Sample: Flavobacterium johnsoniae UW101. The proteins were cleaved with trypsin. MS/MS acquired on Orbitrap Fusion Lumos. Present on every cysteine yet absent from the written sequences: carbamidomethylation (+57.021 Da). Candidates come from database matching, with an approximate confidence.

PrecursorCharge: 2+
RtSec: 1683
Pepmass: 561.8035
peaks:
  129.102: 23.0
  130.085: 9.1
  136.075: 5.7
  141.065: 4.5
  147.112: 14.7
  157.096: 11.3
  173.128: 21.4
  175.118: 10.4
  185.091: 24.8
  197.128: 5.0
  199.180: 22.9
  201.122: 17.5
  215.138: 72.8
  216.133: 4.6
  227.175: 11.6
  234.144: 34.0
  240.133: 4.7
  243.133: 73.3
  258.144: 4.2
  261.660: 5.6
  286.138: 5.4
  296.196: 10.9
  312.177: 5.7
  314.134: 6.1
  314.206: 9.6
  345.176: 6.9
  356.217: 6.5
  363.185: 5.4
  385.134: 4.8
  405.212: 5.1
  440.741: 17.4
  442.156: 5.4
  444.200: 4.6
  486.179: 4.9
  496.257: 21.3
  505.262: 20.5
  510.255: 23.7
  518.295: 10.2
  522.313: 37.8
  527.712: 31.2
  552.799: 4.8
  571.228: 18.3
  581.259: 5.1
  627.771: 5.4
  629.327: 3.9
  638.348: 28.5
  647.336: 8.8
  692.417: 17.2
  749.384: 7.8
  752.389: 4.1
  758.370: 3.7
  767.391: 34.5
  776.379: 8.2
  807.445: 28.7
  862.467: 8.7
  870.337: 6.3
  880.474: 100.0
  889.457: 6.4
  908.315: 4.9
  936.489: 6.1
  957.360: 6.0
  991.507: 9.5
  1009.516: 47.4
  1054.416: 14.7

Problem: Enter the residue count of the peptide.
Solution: Number of residues: 9.

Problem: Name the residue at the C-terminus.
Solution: K, lysine.

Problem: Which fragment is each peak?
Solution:
880.474  y7
243.133  b2
215.138  a2
1009.516  y8
767.391  y6
234.144  y2
638.348  y5
510.255  y4
129.102  y1-18
496.257  y8-18^2+
505.262  y8^2+
440.741  y7^2+
147.112  y1
518.295  internal LEKF
991.507  y8-18
130.085  y1-17
862.467  y7-18
749.384  y6-18
345.176  y3-18
356.217  b3
889.457  b7
363.185  y3
405.212  internal EKF
552.799  prec-18^2+
240.133  internal EK-18
216.133  y2-18
258.144  internal EK

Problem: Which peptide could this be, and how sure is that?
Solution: IELEKFESK, probability 99%
Probable co-eluting peptide: LSIIISPSCEHCHK, 3+, precursor 560.94. Ions: b2 201.122, b3 314.206, y3 444.200, y4 581.259, y6 870.337, y7 957.360, y8 1054.416